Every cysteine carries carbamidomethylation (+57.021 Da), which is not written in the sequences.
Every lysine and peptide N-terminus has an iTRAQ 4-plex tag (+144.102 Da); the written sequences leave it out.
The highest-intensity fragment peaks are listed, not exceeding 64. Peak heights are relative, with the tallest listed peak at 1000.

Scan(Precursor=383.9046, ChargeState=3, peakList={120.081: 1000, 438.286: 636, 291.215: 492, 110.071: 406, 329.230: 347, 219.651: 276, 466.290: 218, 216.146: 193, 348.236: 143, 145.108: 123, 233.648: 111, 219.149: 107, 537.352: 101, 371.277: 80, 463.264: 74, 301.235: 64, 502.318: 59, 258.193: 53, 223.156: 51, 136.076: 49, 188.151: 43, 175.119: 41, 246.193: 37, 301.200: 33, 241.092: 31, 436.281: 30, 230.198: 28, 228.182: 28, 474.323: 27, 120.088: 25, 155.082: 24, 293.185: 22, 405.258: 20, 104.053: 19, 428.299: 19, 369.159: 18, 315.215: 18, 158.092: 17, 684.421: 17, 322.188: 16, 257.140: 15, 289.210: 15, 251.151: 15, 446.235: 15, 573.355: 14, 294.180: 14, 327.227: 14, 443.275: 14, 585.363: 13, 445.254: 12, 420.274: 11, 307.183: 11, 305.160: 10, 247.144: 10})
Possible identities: {"ALHFVFK": "confident, 99%"}
Formula: C52[13C]6H88N12[15N]2O10
Share of listed intensity explained: 75%
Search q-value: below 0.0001
Protein: Glyoxalase domain-containing protein 4 (Glod4, Q9CPV4)
Location: 6-12
Measured neutral mass: 1148.692 Da
Annotated peaks:
  110.071 imm H
  120.081 imm F
  145.108 intact tag
  188.151 a1
  216.146 b1
  219.149 int(FV-CO)
  223.156 int(LH-CO)
  233.648 b3^2+
  247.144 int(FV)
  251.151 int(LH)
  291.215 y1
  301.235 a2
  307.183 b4^2+
  329.230 b2
  420.274 y2-H2O
  438.286 y2
  466.290 b3
  537.352 y3
  684.421 y4

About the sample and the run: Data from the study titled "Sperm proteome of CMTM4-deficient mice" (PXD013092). Species: Mus musculus. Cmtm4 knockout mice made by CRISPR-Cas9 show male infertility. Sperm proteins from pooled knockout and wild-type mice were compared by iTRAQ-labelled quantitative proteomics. Sample conditions: material: sperm; itraq mix: Cmtm4 knockout and wild type. Digested with trypsin. Tandem mass spectra were obtained on Q Exactive.